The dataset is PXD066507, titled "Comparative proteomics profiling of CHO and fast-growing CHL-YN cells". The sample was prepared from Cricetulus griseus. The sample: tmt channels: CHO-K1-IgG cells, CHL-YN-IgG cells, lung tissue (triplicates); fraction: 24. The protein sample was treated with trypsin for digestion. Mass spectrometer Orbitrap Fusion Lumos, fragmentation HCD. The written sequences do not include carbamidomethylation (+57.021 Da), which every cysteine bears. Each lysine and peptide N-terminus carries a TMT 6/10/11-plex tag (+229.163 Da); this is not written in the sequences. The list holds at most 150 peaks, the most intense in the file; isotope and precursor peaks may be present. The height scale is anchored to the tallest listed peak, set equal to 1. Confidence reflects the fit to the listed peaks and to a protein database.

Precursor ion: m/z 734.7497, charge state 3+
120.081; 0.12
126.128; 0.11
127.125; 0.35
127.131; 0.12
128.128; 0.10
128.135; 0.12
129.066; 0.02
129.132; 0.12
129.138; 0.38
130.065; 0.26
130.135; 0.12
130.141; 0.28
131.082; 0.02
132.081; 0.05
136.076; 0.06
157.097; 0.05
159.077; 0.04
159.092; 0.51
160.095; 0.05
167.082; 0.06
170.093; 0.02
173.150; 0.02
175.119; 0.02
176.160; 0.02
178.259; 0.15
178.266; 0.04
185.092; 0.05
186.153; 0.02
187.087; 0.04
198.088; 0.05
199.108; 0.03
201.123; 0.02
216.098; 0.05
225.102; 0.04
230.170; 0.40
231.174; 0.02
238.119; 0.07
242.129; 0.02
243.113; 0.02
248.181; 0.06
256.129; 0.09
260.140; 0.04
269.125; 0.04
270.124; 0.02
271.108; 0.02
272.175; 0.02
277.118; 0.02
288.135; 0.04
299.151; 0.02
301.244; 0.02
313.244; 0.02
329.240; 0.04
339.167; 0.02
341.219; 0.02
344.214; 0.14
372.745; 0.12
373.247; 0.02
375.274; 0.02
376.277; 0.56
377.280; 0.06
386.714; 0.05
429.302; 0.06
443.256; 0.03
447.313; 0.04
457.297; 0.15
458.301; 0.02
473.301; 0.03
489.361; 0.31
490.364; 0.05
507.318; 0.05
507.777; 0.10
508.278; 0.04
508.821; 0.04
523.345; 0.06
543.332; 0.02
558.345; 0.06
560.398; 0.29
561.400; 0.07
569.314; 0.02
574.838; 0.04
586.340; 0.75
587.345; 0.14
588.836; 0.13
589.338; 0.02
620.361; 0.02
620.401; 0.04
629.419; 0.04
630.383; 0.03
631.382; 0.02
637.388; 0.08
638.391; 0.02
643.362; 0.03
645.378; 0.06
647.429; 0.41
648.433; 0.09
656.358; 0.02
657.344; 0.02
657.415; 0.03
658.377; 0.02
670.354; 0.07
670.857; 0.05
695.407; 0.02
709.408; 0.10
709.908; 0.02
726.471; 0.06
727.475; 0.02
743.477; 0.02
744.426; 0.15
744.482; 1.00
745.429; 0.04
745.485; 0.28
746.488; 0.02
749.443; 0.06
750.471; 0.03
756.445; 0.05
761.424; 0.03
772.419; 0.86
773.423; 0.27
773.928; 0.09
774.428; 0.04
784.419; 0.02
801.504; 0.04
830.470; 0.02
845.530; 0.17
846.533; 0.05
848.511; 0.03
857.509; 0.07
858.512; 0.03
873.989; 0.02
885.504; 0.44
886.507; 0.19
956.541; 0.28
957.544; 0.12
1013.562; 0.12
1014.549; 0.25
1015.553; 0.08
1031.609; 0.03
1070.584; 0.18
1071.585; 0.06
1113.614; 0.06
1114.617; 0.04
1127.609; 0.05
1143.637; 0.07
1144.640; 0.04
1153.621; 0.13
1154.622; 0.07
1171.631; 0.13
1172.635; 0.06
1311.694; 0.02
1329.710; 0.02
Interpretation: NLEWIAGGTWTPSALK
Confidence: 0.99
PTMs: only the fixed ones; Error: +1.0 ppm; Explained intensity: 77%; Bonds covered: 15 of 15; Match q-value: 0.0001
Fragment matches: 126.13: reporter | 127.13: reporter | 127.13: reporter | 128.13: reporter | 128.14: reporter | 129.07: AG internal | 129.13: reporter | 129.14: reporter | 130.14: reporter | 130.14: reporter | 131.08: GT-CO internal | 157.10: PS-CO internal | 159.08: GT internal | 159.09: imm(W) | 160.10: imm(W) isotope | 167.08: PS-H2O internal | 185.09: PS internal | 198.09: GGT-H2O internal | 199.11: TP internal | 216.10: GGT internal | 230.17: intact tag | 231.17: intact tag isotope | 238.12: PSA-H2O internal | 256.13: PSA internal | 260.14: TW-CO internal | 270.12: TW-H2O internal | 288.14: TW internal | 344.21: b1 | 372.75: y5++ | 373.25: y5++ isotope | 376.28: y1 | 377.28: y1 isotope | 429.30: a2 | 457.30: b2 | 458.30: b2 isotope | 489.36: y2 | 490.36: y2 isotope | 558.35: a3 | 560.40: y3 | 561.40: y3 isotope | 569.31: b3-NH3 | 586.34: b3 | 587.35: b3 isotope | 629.42: y4-H2O | 647.43: y4 | 648.43: y4 isotope | 726.47: y5-H2O | 727.48: y5-H2O isotope | 744.43: a4 | 744.48: y5 | 745.43: a4 isotope | 745.49: y5 isotope | 746.49: y5 2nd isotope | 772.42: b4 | 773.42: b4 isotope | 774.43: b4 2nd isotope | 845.53: y6 | 846.53: y6 isotope | 857.51: a5 | 858.51: a5 isotope | 885.50: b5 | 886.51: b5 isotope | 956.54: b6 | 957.54: b6 isotope | 1013.56: b7 | 1031.61: y7 | 1070.58: b8 | 1071.59: b8 isotope | 1143.64: a9 | 1144.64: a9 isotope | 1153.62: b9-H2O | 1154.62: b9-H2O isotope | 1171.63: b9 | 1172.64: b9 isotope